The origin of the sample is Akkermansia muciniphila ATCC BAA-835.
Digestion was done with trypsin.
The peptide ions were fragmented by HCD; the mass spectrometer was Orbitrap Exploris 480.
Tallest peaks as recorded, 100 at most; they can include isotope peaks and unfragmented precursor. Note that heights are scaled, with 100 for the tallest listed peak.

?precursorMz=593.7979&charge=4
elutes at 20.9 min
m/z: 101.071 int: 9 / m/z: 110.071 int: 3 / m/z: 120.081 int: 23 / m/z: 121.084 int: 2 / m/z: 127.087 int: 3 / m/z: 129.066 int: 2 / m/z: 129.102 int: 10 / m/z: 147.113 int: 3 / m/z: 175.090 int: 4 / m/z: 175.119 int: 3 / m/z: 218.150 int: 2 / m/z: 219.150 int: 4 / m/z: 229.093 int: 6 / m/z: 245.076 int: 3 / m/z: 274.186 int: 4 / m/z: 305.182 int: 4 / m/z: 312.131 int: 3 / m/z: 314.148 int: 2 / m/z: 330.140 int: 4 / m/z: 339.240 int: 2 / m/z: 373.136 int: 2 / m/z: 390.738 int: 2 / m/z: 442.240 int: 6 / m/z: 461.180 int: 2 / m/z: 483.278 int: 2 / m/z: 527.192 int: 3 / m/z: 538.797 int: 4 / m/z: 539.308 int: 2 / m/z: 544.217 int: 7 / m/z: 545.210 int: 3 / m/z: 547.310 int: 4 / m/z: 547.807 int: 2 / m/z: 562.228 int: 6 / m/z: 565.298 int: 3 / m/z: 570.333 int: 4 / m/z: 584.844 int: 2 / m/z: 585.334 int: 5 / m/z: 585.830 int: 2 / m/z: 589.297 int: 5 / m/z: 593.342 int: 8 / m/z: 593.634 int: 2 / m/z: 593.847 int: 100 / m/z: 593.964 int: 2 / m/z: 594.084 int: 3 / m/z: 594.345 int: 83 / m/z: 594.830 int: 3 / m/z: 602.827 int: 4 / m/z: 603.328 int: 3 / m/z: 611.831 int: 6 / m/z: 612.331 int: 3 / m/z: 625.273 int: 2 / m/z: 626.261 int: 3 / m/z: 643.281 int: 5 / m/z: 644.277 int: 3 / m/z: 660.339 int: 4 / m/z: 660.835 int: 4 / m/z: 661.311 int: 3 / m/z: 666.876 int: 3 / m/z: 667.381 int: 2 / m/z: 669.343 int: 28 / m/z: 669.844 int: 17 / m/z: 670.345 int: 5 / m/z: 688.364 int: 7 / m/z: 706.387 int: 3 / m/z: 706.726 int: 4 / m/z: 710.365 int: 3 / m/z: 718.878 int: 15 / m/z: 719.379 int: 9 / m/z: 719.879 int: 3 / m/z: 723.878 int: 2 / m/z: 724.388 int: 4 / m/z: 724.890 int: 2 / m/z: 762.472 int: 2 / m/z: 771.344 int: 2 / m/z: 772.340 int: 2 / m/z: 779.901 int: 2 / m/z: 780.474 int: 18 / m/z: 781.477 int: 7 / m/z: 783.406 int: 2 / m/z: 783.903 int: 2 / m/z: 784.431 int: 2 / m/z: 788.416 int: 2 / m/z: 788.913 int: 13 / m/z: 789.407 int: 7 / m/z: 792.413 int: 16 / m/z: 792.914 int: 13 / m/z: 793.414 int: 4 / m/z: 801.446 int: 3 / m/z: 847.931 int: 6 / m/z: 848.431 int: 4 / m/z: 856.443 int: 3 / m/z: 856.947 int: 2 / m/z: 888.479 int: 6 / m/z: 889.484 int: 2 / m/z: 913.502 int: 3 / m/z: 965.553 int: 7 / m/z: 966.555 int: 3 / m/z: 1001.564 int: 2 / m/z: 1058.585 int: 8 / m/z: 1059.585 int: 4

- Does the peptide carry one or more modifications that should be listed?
  Negative.

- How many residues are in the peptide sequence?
  Residues: 21.

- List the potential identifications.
  NNTMTVQFVDEQGQPIKHSAK [99%]

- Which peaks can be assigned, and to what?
  y1 147.113
y2 218.150
y3 305.182
y4 442.240
y5 570.333
y7 780.474
y7++ 390.738
y9 965.553
y9++ 483.278
y10++ 547.310
y11++ 611.831
y12++ 669.343
y13++ 718.878
y14++ 792.413
y15++ 856.443
b2 229.093
b3 330.140
b4 461.180
b5 562.228
y1-H2O 129.102
y10-NH3++ 538.797
y11-H2O++ 602.827
y12-H2O++ 660.339
y12-NH3++ 660.835
y13-NH3++ 710.365
y14-H2O++ 783.406
y15-NH3++ 847.931
b3-H2O 312.131
b5-H2O 544.217
b6-H2O 643.281
b6-NH3 644.277
b7-H2O 771.344
precursor-H2O++++ 589.297
internal-DE 245.076
internal-QGQ 314.148
internal-PIK 339.240
internal-DEQ 373.136
imm Q 101.071
imm H 110.071
imm F 120.081
imm F iso1 121.084
y10++ iso1 547.807
y11-H2O++ iso1 603.328
y11++ iso1 612.331
y12++ iso1 669.844
y12++ iso2 670.345
y13++ iso1 719.379
y13++ iso2 719.879
y7 iso1 781.477
y14-H2O++ iso1 783.903
y14++ iso1 792.914
y14++ iso2 793.414
y15-NH3++ iso1 848.431
y15++ iso1 856.947
y9 iso1 966.555
Likely also present: KGLSIVADEVR, 2+, precursor 593.85. Ions: y1 175.119, y2 274.186, y6 688.364, y7 801.446, y8 888.479, b9 913.502, y9 1001.564, y10 1058.585